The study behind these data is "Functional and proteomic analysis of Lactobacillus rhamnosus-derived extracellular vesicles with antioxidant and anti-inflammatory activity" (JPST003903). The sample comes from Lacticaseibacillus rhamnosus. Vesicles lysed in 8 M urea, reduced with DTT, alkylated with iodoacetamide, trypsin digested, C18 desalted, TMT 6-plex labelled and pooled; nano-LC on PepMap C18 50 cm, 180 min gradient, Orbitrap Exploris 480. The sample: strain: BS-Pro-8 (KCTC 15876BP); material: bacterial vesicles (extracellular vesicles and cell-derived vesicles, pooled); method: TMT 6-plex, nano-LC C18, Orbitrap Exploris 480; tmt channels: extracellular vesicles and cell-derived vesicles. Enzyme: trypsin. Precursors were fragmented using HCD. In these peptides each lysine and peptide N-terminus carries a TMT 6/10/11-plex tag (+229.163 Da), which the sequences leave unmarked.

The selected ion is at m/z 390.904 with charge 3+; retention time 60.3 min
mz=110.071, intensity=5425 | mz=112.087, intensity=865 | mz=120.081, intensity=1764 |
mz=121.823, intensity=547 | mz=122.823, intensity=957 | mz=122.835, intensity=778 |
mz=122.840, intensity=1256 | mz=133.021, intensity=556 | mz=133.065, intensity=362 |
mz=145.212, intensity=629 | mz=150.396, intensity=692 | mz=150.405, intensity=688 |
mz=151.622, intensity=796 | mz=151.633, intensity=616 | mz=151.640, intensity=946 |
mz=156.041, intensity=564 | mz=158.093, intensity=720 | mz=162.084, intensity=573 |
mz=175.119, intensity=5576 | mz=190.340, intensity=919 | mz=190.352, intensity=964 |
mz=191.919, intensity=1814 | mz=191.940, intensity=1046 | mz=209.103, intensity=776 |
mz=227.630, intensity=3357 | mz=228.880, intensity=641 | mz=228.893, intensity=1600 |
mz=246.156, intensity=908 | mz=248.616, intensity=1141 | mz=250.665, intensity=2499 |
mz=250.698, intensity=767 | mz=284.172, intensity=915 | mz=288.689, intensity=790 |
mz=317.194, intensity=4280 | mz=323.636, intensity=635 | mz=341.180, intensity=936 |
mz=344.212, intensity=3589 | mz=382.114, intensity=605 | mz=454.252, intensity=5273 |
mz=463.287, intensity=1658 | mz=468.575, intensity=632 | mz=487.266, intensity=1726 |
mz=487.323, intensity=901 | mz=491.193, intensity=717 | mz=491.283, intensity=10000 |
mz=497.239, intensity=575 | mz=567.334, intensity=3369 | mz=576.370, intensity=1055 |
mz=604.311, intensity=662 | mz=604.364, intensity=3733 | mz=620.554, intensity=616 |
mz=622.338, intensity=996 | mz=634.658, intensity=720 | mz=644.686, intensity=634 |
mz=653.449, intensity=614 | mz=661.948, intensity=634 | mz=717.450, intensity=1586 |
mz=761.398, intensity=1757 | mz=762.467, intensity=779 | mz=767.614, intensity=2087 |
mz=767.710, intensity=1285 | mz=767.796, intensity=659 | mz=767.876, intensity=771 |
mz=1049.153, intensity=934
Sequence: NFILHAAR (99%)
Share of listed intensity explained: 57%
Backbone bonds with an ion: 7 of 7
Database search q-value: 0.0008
Neutral mass: 1169.690 Da
Order not shown by the fragments: none
Assigned peaks:
mz=110.071, intensity=5425, ion=imm H | mz=112.087, intensity=865, ion=imm R-NH3 | mz=120.081, intensity=1764, ion=imm F |
mz=121.823, intensity=547, ion=unassigned | mz=122.823, intensity=957, ion=unassigned | mz=122.835, intensity=778, ion=unassigned |
mz=122.840, intensity=1256, ion=unassigned | mz=133.021, intensity=556, ion=unassigned | mz=133.065, intensity=362, ion=unassigned |
mz=145.212, intensity=629, ion=unassigned | mz=150.396, intensity=692, ion=unassigned | mz=150.405, intensity=688, ion=unassigned |
mz=151.622, intensity=796, ion=unassigned | mz=151.633, intensity=616, ion=unassigned | mz=151.640, intensity=946, ion=unassigned |
mz=156.041, intensity=564, ion=unassigned | mz=158.093, intensity=720, ion=y1-NH3 | mz=162.084, intensity=573, ion=unassigned |
mz=175.119, intensity=5576, ion=y1 | mz=190.340, intensity=919, ion=unassigned | mz=190.352, intensity=964, ion=unassigned |
mz=191.919, intensity=1814, ion=unassigned | mz=191.940, intensity=1046, ion=unassigned | mz=209.103, intensity=776, ion=HA internal |
mz=227.630, intensity=3357, ion=y4^2 | mz=228.880, intensity=641, ion=unassigned | mz=228.893, intensity=1600, ion=unassigned |
mz=246.156, intensity=908, ion=y2 | mz=248.616, intensity=1141, ion=unassigned | mz=250.665, intensity=2499, ion=unassigned |
mz=250.698, intensity=767, ion=unassigned | mz=284.172, intensity=915, ion=y5^2 | mz=288.689, intensity=790, ion=unassigned |
mz=317.194, intensity=4280, ion=y3 | mz=323.636, intensity=635, ion=unassigned | mz=341.180, intensity=936, ion=unassigned |
mz=344.212, intensity=3589, ion=b1 | mz=382.114, intensity=605, ion=unassigned | mz=454.252, intensity=5273, ion=y4 |
mz=463.287, intensity=1658, ion=a2 | mz=468.575, intensity=632, ion=unassigned | mz=487.266, intensity=1726, ion=unassigned |
mz=487.323, intensity=901, ion=unassigned | mz=491.193, intensity=717, ion=unassigned | mz=491.283, intensity=10000, ion=b2 |
mz=497.239, intensity=575, ion=unassigned | mz=567.334, intensity=3369, ion=y5 | mz=576.370, intensity=1055, ion=a3 |
mz=604.311, intensity=662, ion=unassigned | mz=604.364, intensity=3733, ion=b3 | mz=620.554, intensity=616, ion=unassigned |
mz=622.338, intensity=996, ion=unassigned | mz=634.658, intensity=720, ion=unassigned | mz=644.686, intensity=634, ion=unassigned |
mz=653.449, intensity=614, ion=unassigned | mz=661.948, intensity=634, ion=unassigned | mz=717.450, intensity=1586, ion=b4 |
mz=761.398, intensity=1757, ion=unassigned | mz=762.467, intensity=779, ion=unassigned | mz=767.614, intensity=2087, ion=unassigned |
mz=767.710, intensity=1285, ion=unassigned | mz=767.796, intensity=659, ion=unassigned | mz=767.876, intensity=771, ion=unassigned |
mz=1049.153, intensity=934, ion=unassigned